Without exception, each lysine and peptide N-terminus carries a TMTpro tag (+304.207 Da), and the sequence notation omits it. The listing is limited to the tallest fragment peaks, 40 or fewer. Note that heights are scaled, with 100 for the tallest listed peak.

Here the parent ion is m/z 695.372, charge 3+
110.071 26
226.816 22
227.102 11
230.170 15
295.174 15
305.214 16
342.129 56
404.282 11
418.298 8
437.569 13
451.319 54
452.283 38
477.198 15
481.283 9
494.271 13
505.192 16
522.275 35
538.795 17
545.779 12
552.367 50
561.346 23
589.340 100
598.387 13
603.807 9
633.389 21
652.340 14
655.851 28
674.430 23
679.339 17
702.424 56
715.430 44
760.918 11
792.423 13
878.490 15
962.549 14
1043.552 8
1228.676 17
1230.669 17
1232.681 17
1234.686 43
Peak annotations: 589.340: b2; 702.424: b3; 342.129: internal PED; 451.319: y1; 552.367: y2; 715.430: y3; 452.283: b1; 522.275: b6²⁺; 110.071: immonium H; 674.430: a3; 561.346: a2; 305.214: tag ion; 505.192: internal PEDY; 295.174: b2²⁺; 878.490: y4; 227.102: internal PE; 603.807: b7²⁺; 1043.552: b6
Assignment: FHIPEDYYYTK, probability 0.99
Mods: only the fixed ones; Calculated monoisotopic mass: 2083.0912 Da; Share of listed intensity explained: 62%; Cleavages seen: 8 of 10; Protein: Glycine cleavage system H protein (gcvH, A0A1Z3NBC6); Neutral mass: 2083.094 Da

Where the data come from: Protein cleavage by trypsin. Analysis was carried out on Orbitrap Fusion Lumos.